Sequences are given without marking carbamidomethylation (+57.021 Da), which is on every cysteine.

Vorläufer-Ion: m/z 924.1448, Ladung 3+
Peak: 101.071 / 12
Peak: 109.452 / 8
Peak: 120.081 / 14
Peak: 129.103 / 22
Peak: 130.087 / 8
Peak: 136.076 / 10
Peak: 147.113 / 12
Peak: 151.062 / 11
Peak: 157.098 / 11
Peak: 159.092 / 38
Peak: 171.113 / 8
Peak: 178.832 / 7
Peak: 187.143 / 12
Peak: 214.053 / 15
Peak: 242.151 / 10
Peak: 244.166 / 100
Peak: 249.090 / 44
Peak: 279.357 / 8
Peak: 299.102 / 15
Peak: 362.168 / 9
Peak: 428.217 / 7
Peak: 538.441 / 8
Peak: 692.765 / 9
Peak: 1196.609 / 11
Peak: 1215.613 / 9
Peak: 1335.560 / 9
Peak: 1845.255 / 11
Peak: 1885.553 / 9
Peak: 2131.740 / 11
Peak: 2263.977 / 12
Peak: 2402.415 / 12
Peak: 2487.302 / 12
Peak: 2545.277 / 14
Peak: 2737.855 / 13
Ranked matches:
  TM[+15.9949]LFNIHTLQWDDEILQELGIPK, 60%
Neutral mass: 2769.413 Da
Interpreted peaks: 101.07: Imm-Q, 120.08: Imm-F, 129.10: y1-H2O, 130.09: y1-NH3, 147.11: y1, 159.09: Imm-W, 171.11: int. LG, 242.15: int. LQ, 244.17: y2, 249.09: b2, 362.17: b3, 428.22: b7-H2O²⁺, 1196.61: y20-NH3²⁺, 1215.61: b10

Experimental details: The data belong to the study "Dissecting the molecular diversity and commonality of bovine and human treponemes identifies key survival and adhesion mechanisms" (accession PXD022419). Sample details: material: cell pellet. Proteolysis: trypsin. Tandem mass spectra were obtained on Q Exactive.